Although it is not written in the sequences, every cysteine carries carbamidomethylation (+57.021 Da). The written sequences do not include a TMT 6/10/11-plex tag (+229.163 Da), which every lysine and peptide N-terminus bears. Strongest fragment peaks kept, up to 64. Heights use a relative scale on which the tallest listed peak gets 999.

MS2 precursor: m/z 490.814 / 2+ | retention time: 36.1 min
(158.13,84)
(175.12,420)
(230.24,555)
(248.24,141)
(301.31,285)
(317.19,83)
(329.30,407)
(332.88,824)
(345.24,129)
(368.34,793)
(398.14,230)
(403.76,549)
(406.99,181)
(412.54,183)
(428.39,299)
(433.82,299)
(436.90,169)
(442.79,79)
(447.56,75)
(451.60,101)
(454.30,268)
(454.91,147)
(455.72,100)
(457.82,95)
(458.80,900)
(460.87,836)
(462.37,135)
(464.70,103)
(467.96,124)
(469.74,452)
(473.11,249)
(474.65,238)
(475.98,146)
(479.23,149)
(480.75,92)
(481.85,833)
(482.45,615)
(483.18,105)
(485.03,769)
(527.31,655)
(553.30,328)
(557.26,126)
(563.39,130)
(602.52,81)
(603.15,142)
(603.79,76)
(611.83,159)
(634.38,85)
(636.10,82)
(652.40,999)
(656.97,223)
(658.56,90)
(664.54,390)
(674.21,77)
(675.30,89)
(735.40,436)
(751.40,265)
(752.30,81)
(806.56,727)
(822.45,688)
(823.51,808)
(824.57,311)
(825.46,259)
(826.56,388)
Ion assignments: y1 +R 175.12, y3 +AA 317.19, y4 +H 454.30, y5 +V 553.30, y6 +V 652.40, b1 +V 329.30, b2 +V 428.39, b3 +V 527.31, b4 +H 664.54, b4^2+ 332.88, b5 +A 735.40, b6 +A 806.56, y1-NH3 158.13, a1 301.31, parent-H2O^2+ 481.85
Possible identities:
* VVVHAAR (confidence 0.99)
Theoretical neutral mass: 979.6130 Da; Backbone bonds with an ion: 6 of 6; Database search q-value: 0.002; Source protein: Nitroreductase family protein (PAPYR_8698, A0ABQ8UDK8); Position in protein: 274-280; Protein's organism: Paratrimastix pyriformis; Measured neutral mass: 979.613 Da; Stretches of unproven order: none

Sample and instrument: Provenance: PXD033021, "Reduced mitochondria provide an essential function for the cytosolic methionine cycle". The biological material was derived from Paratrimastix pyriformis. Sample conditions: material: cells; tmt channels: differential centrifugation subcellular fractions (LOPIT). Digested with trypsin. Which instrument and fragmentation? Orbitrap Fusion and CID. MS2 resolution: low (0.5 m/z tolerance).